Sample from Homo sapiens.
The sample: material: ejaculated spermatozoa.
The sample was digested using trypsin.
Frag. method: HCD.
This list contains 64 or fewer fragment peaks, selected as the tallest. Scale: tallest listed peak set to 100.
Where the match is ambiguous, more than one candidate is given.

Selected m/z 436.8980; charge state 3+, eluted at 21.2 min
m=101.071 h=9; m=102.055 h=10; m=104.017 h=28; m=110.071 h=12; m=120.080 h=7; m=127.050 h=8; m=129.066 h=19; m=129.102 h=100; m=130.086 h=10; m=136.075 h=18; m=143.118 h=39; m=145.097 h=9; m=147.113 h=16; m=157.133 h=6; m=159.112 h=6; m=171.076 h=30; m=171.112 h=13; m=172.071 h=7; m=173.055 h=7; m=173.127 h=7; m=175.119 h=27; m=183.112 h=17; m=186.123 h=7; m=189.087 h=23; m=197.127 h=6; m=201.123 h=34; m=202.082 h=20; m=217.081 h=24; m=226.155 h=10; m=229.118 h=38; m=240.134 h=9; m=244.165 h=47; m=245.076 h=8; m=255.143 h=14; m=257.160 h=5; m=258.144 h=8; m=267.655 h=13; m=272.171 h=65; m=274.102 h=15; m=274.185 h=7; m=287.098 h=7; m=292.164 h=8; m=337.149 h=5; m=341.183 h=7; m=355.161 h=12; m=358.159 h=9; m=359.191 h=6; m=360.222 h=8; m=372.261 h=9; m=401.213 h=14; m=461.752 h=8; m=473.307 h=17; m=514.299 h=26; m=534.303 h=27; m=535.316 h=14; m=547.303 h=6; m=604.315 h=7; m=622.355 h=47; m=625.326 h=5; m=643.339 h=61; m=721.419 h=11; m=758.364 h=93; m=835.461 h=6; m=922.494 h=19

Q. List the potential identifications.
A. TDGISNVSYKPK, probability 99%

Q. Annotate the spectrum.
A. 147.113 = y1, 244.165 = y2, 372.261 = y3, 535.316 = y4, 622.355 = y5, 721.419 = y6, 835.461 = y7, 922.494 = y8, 461.752 = y8^2+, 604.315 = y11^2+, 217.081 = b2, 274.102 = b3, 129.102 = y1-H2O, 130.086 = y1-NH3, 226.155 = y2-H2O, 189.087 = a2, 240.134 = internal-GIS-H2O, 258.144 = internal-GIS, 136.075 = imm Y

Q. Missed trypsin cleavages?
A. No site was missed.

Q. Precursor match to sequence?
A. That is an error of 0.0 ppm, since the calculated m/z is 436.8980.